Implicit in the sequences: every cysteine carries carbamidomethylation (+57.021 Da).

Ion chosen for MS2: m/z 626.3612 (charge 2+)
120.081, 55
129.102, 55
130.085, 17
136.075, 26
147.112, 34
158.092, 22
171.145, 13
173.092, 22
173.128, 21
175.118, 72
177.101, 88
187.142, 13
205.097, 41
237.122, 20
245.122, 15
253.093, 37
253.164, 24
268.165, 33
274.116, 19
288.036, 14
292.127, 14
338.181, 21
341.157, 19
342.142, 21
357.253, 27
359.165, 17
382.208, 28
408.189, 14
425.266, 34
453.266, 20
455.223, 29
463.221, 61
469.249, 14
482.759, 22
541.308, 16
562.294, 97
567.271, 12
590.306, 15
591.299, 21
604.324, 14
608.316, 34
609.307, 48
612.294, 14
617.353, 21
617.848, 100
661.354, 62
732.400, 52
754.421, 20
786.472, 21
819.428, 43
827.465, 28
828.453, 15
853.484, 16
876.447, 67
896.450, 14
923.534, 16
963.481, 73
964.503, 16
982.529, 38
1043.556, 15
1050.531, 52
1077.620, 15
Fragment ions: 617.85 [precursor-NH3++]; 175.12 [y1]; 982.53 [y8]; 425.27 [y3]; 382.21 [b3-NH3]; 827.47 [b7]; 253.16 [b2-NH3]; 158.09 [y1-NH3]; 482.76 [b8++]; 617.35 [precursor-H2O++]; 754.42 [y6]; 964.50 [b8]; 853.48 [y7]; 1077.62 [b9]
Hits: {"LREVISEHIR": 0.99}
Modified residues: none
Chemical formula: C54H94N18O16
Calculated mass: 1250.7095 Da
Bond coverage: 6 of 9
Protein match: Proteasome component Ecm29 N-terminal domain-containing protein (ecps-1, Q18983)
Observed mass: 1250.708 Da
Stretches of unproven order: L1-R2, I5-E7

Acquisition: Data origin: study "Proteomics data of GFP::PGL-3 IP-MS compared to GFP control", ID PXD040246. Sample: Caenorhabditis elegans. The digesting enzyme was trypsin. Instrument: Orbitrap Exploris 480; fragmentation: HCD.